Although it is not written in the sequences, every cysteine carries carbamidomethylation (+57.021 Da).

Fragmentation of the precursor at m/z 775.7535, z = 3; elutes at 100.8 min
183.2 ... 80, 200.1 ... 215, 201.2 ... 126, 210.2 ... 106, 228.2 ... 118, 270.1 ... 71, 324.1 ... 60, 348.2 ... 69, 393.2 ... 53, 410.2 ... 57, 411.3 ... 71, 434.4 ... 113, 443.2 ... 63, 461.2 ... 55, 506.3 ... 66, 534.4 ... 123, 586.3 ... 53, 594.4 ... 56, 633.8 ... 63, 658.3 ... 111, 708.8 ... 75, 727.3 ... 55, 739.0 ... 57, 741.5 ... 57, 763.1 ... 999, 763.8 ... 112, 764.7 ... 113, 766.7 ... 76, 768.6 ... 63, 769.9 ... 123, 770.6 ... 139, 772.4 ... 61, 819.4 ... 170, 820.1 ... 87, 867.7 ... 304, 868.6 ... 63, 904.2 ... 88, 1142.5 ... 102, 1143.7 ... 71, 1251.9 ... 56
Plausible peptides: {"QVISIFLPGDLCDPHVFVLR": 0.90}
Modified residues: only the fixed ones
Theoretical neutral mass: 2324.2351 Da
Precursor mass error: +1.5 ppm
Share of listed intensity explained: 58%
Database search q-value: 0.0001
Protein: Crp/Fnr family transcriptional regulator (BK022_05920, A0A1S1P8P8)
Measured neutral mass: 2324.239 Da
Residues whose order the peaks leave open: Q1-V2, I3-F6, P8-L11, C12-D13, H15-V16, F17-R20
Annotated peaks:
200.1  a2
210.2  b2-H2O
228.2  b2
410.2  b4-H2O
411.3  b4-NH3
434.4  y7++
534.4  y4
763.1  y13++
770.6  y6
819.4  y14++
867.7  y7
868.6  y7 isotope
1142.5  y9
1143.7  y9 isotope

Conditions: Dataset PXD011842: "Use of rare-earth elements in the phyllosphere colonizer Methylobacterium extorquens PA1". The material is from Methylorubrum extorquens PA1. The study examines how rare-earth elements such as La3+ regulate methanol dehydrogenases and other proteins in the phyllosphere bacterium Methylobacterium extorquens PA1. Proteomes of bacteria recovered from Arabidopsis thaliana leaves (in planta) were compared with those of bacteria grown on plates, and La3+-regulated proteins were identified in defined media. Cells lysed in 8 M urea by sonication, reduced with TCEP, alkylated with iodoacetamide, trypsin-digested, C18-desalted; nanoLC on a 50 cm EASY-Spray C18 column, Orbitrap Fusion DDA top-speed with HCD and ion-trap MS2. Experimental condition: strain: PA1; material: bacterial cells; setting: in planta (Arabidopsis thaliana phyllosphere). Digestion: trypsin. Spectra from Orbitrap Fusion, fragmentation method HCD. Fragments were measured at unit resolution, so match them within 0.5 m/z.